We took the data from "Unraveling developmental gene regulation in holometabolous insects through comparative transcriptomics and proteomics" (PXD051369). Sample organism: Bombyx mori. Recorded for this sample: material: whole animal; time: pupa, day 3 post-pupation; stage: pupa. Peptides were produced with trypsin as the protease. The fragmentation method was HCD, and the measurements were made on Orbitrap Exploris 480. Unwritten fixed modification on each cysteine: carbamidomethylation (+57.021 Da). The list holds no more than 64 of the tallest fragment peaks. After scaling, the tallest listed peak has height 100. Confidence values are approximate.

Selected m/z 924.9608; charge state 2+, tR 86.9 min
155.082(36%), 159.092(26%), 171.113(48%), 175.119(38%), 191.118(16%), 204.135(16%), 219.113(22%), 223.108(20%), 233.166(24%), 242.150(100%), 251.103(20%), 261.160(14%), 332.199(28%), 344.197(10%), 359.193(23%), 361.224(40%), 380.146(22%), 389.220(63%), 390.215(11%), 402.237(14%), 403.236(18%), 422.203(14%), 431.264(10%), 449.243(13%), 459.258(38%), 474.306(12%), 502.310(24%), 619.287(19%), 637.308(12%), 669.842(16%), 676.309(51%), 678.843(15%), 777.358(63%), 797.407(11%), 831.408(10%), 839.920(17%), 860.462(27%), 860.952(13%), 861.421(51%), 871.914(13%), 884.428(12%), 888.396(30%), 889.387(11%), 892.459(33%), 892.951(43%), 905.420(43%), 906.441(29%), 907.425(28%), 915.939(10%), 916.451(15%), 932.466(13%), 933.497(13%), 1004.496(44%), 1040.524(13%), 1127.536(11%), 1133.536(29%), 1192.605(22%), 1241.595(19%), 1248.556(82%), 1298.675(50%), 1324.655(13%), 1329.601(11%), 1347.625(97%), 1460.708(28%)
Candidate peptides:
#1 AVAFIVDEVQTGCGPTGK (prob. 0.99)
Formula: C80H129N21O27S
Theoretical neutral mass: 1847.9087 Da
Bonds covered: 14 of 17
Stretches of unproven order: A1-V2, P15-T16, G17-K18
Assignments:
155.082(36%) = int. GP, 159.092(26%) = n/a, 171.113(48%) = b2, 175.119(38%) = n/a, 191.118(16%) = int. AF-CO, 204.135(16%) = y2, 219.113(22%) = int. AF, 223.108(20%) = n/a, 233.166(24%) = int. FI-CO, 242.150(100%) = b3, 251.103(20%) = n/a, 261.160(14%) = int. FI, 332.199(28%) = int. AFI, 344.197(10%) = n/a, 359.193(23%) = n/a, 361.224(40%) = a4, 380.146(22%) = n/a, 389.220(63%) = b4, 390.215(11%) = n/a, 402.237(14%) = y4, 403.236(18%) = n/a, 422.203(14%) = n/a, 431.264(10%) = int. VAFI, 449.243(13%) = n/a, 459.258(38%) = y5, 474.306(12%) = a5, 502.310(24%) = b5, 619.287(19%) = y6, 637.308(12%) = n/a, 669.842(16%) = n/a, 676.309(51%) = y7, 678.843(15%) = n/a, 777.358(63%) = y8, 797.407(11%) = n/a, 831.408(10%) = y16-NH3^2, 839.920(17%) = y16^2, 860.462(27%) = n/a, 860.952(13%) = n/a, 861.421(51%) = n/a, 871.914(13%) = n/a, 884.428(12%) = n/a, 888.396(30%) = y9-NH3, 889.387(11%) = n/a, 892.459(33%) = n/a, 892.951(43%) = n/a, 905.420(43%) = y9, 906.441(29%) = n/a, 907.425(28%) = n/a, 915.939(10%) = n/a, 916.451(15%) = precursor-NH3^2, 932.466(13%) = n/a, 933.497(13%) = n/a, 1004.496(44%) = y10, 1040.524(13%) = n/a, 1127.536(11%) = n/a, 1133.536(29%) = y11, 1192.605(22%) = n/a, 1241.595(19%) = n/a, 1248.556(82%) = y12, 1298.675(50%) = n/a, 1324.655(13%) = n/a, 1329.601(11%) = y13-H2O, 1347.625(97%) = y13, 1460.708(28%) = y14